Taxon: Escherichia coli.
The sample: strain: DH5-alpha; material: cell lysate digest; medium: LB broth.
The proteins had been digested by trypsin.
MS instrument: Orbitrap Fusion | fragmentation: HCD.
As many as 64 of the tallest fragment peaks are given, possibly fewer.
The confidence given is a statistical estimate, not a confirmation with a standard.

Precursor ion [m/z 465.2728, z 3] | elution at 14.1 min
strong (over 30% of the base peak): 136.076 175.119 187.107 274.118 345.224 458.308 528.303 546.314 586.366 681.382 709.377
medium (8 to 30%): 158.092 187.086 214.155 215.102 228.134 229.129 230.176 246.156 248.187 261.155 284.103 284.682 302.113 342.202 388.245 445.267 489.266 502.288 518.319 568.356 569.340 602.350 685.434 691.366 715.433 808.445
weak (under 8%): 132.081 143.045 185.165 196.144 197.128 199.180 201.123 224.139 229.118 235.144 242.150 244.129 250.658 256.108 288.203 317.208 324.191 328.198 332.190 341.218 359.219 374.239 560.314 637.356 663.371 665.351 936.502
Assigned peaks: 175.119 y1 +R | 246.156 y2 +A | 345.224 y3 +V | 458.308 y4 +I | 586.366 y5 +Q | 685.434 y6 +V | 317.208 b1 +[+229.1629]-S | 388.245 b2 +A | 445.267 b3 +G | 546.314 b4 +T | 709.377 b5 +Y | 808.445 b6 +V | 936.502 b7 +Q | 158.092 y1-17 | 229.129 y2-17 | 328.198 y3-17 | 569.340 y5-17 | 528.303 b4-18 | 691.366 b5-18 | 518.319 a4 | 681.382 a5 | 214.155 QI-28 internal | 228.134 VQ internal | 242.150 QI internal | 341.218 VQI internal | 136.076 Y immonium
Peptide: [+229.1629]-SAGTYVQIVAR (99%)
Modifications: a TMT 6/10/11-plex tag on the N-terminus; Monoisotopic mass: 1392.7928 Da; Precursor mass error: +2.7 ppm; Intensity explained: 66%; Protein match: Large ribosomal subunit protein uL2 (rplB, P60424); Species: Escherichia coli; Observed mass: 1392.797 Da